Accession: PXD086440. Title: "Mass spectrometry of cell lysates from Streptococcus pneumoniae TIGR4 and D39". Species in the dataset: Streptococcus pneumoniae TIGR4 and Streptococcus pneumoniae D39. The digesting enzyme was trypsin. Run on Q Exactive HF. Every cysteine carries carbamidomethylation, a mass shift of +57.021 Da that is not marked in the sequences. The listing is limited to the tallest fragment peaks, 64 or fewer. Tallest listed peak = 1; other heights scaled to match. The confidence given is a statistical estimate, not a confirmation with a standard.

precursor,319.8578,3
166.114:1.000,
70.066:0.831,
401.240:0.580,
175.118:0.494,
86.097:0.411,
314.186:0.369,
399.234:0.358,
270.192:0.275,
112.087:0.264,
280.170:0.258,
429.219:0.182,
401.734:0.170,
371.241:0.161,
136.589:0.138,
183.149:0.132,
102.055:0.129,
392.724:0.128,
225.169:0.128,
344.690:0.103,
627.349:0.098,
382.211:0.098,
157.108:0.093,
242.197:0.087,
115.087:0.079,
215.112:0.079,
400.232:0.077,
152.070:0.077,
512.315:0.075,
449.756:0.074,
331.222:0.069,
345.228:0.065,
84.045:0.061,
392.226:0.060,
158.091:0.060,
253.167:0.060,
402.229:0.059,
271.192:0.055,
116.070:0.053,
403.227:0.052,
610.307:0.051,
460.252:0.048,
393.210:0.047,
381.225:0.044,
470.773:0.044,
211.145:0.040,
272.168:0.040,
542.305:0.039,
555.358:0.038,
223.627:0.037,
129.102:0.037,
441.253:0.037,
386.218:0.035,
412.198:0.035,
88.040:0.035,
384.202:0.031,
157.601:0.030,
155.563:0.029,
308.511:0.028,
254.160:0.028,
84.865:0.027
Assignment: RLELDRR
Confidence: 99%
PTMs: none
Elemental formula: C39H72N16O12
Calculated mass: 956.5516 Da
Error: +0.0 ppm
Bond coverage: 5 of 6
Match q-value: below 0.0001
Source protein: Endopeptidase O (pepO, A0A0H2ZQ35)
Location: 188-194
Species: Streptococcus pneumoniae
Residues whose order the peaks leave open: R1-L2
Fragment matches: y2 2+ = 166.11, y1 = 175.12, Imm-L/I = 86.10, precursor-NH3 3+ = 314.19, b3 = 399.23, b2 = 270.19, Imm-R-NH3 = 112.09, y4 2+ = 280.17, y3-NH3 = 429.22, a3 = 371.24, Imm-E = 102.06, y6-NH3 2+ = 392.72, y5 2+ = 344.69, b5 = 627.35, b3-NH3 = 382.21, y1-H2O = 157.11, a2 = 242.20, y3-NH3 2+ = 215.11, b4 = 512.32, y2 = 331.22, Imm-E-H2O = 84.05, b6 2+ = 392.23, y1-NH3 = 158.09, b2-NH3 = 253.17, b3-H2O = 381.23, y4-NH3 = 542.31, y3 2+ = 223.63, Imm-D = 88.04, y2-NH3 2+ = 157.60